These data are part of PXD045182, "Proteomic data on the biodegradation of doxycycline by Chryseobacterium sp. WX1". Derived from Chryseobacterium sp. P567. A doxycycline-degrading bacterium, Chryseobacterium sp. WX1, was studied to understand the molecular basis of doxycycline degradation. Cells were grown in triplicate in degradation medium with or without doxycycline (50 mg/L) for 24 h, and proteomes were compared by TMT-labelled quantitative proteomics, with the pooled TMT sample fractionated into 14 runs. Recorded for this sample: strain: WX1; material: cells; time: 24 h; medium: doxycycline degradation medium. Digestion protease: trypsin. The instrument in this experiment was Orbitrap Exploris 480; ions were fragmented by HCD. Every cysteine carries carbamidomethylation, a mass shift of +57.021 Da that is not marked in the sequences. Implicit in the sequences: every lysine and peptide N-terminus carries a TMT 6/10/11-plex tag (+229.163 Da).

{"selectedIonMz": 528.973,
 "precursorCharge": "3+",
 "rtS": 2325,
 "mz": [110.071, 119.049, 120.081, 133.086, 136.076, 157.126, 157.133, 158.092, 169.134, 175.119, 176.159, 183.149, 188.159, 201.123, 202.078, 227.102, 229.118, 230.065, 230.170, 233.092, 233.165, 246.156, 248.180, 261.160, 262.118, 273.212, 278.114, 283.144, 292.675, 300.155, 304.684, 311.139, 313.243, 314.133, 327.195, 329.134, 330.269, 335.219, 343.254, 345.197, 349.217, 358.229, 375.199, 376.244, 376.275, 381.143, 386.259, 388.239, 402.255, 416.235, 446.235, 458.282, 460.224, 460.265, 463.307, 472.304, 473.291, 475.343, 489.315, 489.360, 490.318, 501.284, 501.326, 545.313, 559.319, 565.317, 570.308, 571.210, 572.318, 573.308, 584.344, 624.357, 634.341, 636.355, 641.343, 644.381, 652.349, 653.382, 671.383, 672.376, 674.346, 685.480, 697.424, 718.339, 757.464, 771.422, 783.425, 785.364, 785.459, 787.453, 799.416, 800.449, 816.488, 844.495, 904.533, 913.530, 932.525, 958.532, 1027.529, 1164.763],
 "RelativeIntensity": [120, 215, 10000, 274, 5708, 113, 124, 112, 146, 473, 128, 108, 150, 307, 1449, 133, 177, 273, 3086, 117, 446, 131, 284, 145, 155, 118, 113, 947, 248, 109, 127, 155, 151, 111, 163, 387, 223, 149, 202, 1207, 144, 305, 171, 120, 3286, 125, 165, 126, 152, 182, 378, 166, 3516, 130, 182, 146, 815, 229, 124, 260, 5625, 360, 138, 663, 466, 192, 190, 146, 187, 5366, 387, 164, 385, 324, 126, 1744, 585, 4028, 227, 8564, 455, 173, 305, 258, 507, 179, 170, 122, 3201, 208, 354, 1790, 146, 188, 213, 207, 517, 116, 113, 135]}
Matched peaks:
376.275,y1
490.318,y2
653.382,y3
327.195,y3^2
800.449,y4
913.530,y5
345.197,b1
460.224,b2
573.308,b3
672.376,b4
785.459,b5
932.525,b6
472.304,y2-H2O
473.291,y2-NH3
636.355,y3-NH3
783.425,y4-NH3
545.313,a3
644.381,a4
757.464,a5
904.533,a6
201.123,int. DL-CO
229.118,int. DL
233.165,int. IF-CO
261.160,int. IF
278.114,int. YN
283.144,int. FY-CO
311.139,int. FY
120.081,immonium F
136.076,immonium Y
230.170,intact tag
ID: N(+0.98)DLVIFYNK
Conf.: very high, 99%
Monoisotopic mass: 1583.8965 Da; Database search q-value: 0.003; Observed mass: 1583.897 Da